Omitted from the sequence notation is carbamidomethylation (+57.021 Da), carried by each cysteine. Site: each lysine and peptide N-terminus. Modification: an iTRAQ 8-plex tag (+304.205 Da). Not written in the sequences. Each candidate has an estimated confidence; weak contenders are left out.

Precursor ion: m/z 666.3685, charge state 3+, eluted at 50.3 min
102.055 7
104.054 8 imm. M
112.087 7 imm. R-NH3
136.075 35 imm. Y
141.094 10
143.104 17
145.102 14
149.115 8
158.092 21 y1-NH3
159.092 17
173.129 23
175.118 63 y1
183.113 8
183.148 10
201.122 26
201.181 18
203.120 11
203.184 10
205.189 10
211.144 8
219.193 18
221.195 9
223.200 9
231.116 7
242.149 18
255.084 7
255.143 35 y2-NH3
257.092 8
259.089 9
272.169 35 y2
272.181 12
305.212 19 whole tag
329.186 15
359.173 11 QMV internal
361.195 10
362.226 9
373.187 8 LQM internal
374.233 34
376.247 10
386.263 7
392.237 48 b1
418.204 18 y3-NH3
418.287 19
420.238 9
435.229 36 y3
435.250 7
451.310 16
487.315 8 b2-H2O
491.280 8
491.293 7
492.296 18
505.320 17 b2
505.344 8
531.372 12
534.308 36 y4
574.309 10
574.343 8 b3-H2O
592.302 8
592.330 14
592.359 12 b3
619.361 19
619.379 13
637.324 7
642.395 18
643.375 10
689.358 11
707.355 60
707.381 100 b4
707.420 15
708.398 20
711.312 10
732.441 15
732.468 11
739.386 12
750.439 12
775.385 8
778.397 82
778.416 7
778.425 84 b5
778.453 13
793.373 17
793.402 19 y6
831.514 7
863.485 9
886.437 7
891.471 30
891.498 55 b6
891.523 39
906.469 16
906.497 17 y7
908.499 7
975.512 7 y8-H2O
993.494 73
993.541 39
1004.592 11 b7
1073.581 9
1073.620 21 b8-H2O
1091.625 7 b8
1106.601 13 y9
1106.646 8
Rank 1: SLSDALISLQMVYPR (confidence 99%)
PTMs: only the fixed ones | Calculated monoisotopic mass: 1996.0970 Da | Explained intensity: 41% | Taxon: Felis catus | Measured neutral mass: 1996.084 Da | Residues whose order the peaks leave open: Q10-M11

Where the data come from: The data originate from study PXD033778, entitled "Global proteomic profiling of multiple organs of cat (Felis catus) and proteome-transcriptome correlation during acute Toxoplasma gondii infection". Organism: Felis catus. Sample details: time: 7 days post-infection. enzyme=trypsin. These spectra were measured on TripleTOF 5600.